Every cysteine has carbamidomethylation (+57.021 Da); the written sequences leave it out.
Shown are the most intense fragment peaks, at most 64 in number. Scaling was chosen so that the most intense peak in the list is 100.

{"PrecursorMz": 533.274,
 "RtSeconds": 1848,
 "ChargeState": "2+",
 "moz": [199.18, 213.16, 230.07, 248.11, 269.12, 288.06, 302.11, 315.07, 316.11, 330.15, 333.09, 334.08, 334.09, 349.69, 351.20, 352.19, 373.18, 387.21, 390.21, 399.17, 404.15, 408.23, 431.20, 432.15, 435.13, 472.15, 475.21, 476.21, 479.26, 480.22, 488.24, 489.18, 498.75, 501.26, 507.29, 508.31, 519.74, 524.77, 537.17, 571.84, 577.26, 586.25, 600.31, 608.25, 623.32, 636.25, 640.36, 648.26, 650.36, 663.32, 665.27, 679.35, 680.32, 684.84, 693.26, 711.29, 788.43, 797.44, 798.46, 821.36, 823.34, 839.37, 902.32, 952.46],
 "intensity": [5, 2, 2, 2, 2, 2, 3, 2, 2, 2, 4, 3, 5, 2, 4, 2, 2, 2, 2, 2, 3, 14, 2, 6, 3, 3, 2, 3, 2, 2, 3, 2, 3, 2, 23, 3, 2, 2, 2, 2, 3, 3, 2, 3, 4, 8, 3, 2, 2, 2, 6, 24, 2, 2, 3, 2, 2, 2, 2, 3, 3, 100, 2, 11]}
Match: LICGDVGFGK
Conf.: very high, 99%
Modifications: only the fixed ones
Monoisotopic mass: 1064.5325 Da
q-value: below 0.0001
From protein: Transcription-repair-coupling factor (mfd, A0A0H3C9F5)
Residues whose order the peaks leave open: G4-D5, F8-K10
Matched peaks: {"351.20": "y3", "408.23": "y4", "507.29": "y5", "679.35": "y7", "839.37": "y8", "952.46": "y9", "387.21": "b3", "821.36": "y8-H2O", "199.18": "a2", "524.77": "precursor-NH3(2+)", "333.09": "internal CGD", "432.15": "internal CGDV"}

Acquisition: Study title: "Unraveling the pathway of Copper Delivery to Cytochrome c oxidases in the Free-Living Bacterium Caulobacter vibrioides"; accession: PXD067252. The sample was prepared from Caulobacter vibrioides NA1000. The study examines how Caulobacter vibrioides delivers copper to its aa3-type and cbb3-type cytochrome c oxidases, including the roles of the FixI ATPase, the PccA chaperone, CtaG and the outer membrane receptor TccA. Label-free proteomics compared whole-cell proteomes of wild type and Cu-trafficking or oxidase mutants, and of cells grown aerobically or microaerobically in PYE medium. Experimental condition: strain: NA1000; material: whole cells. The peptides result from digestion with trypsin. Instrument = timsTOF Pro.